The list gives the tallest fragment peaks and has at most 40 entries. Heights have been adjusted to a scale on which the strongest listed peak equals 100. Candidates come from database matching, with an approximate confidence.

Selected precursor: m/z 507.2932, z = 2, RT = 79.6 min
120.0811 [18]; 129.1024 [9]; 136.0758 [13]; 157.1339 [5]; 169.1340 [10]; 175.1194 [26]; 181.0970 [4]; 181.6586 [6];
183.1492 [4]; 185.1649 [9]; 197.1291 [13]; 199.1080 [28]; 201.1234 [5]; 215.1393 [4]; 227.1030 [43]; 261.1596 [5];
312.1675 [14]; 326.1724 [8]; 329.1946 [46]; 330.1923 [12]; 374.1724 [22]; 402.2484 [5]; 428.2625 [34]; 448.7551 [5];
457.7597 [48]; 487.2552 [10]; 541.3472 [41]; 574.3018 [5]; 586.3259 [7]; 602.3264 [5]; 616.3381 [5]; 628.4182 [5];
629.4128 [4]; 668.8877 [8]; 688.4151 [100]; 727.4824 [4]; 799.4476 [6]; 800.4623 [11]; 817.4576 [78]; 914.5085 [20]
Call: VPEFLVPGR (near certain)
PTMs: none
Explained intensity: 82%
Backbone bonds with an ion: 7 of 8
From protein: Probable dipeptidase PepE (pepE, P9WHS7)
Taxon: Mycobacterium tuberculosis
Peaks accounted for: 120.0811 (imm(F)), 169.1340 (a2), 175.1194 (y1), 197.1291 (b2), 199.1080 (internal PE-CO), 227.1030 (internal PE), 261.1596 (internal FL), 312.1675 (y3-NH3), 326.1724 (b3), 329.1946 (y3), 374.1724 (internal PEF), 428.2625 (y4), 448.7551 (y8-H2O 2+), 457.7597 (y8 2+), 487.2552 (internal PEFL), 541.3472 (y5), 586.3259 (b5), 688.4151 (y6), 799.4476 (y7-H2O), 817.4576 (y7), 914.5085 (y8)

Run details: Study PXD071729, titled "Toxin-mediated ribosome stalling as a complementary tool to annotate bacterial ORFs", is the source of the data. Taxonomy: Mycobacterium tuberculosis H37Rv. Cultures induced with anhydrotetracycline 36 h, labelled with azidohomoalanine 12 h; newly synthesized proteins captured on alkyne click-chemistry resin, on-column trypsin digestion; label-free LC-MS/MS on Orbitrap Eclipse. Protein cleavage by trypsin. Run on Orbitrap Eclipse.